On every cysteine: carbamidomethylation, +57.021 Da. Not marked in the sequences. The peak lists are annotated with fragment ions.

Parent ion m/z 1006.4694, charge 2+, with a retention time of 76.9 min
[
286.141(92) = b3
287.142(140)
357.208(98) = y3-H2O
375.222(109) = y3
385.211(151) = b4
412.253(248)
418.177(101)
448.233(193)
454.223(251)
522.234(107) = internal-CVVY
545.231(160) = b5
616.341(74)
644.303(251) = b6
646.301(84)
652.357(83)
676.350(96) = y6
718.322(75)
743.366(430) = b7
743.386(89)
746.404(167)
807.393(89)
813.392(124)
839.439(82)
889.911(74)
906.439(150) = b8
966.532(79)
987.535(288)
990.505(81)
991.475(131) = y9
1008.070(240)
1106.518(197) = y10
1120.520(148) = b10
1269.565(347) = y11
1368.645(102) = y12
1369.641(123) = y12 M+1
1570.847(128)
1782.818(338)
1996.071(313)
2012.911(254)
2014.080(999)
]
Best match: ADVVCVVYDVSEEATVEK (confidence 0.99)
Mods: only the fixed ones; Precursor error: -10.6 ppm; Explained intensity: 37%; Bond coverage: 10 of 17; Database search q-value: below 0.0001; Observed mass: 2010.924 Da; Residues whose order the peaks leave open: A1-V3, S11-E12, E13-T15, V16-K18

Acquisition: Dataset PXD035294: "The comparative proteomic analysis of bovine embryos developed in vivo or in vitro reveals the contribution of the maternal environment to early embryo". Biological source: Bos taurus. Protease: trypsin. Note that the instrument was timsTOF.